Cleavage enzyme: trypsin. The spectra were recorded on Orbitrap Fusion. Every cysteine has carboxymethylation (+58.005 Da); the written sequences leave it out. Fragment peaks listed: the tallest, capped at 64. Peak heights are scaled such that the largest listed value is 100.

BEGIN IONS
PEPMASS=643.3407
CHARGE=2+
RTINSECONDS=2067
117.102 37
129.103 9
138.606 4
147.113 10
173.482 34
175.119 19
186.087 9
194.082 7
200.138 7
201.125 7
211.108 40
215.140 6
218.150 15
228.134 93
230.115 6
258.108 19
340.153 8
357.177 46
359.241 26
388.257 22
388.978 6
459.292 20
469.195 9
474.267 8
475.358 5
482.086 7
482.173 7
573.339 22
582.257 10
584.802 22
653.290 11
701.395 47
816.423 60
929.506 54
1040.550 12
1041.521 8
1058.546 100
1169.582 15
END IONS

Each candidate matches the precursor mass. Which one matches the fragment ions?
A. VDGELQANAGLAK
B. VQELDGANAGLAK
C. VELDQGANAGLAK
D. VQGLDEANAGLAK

Option B, VQELDGANAGLAK. Counting the matched b and y ions gives 5 for A, 11 for B, 6 for C and 7 for D.

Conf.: 99%
Explained peaks: 129.10 [y1-18] | 147.11 [y1] | 186.09 [int AN] | 200.14 [a2] | 201.13 [y2-17] | 211.11 [b2-17] | 218.15 [y2] | 228.13 [b2] | 230.12 [int QE-28] | 258.11 [int QE] | 340.15 [b3-17] | 357.18 [b3] | 388.26 [y4] | 459.29 [y5] | 573.34 [y6] | 584.80 [y12-18^2] | 701.40 [y8] | 816.42 [y9] | 929.51 [y10] | 1041.52 [y11-17] | 1058.55 [y11] | 1169.58 [y12-17]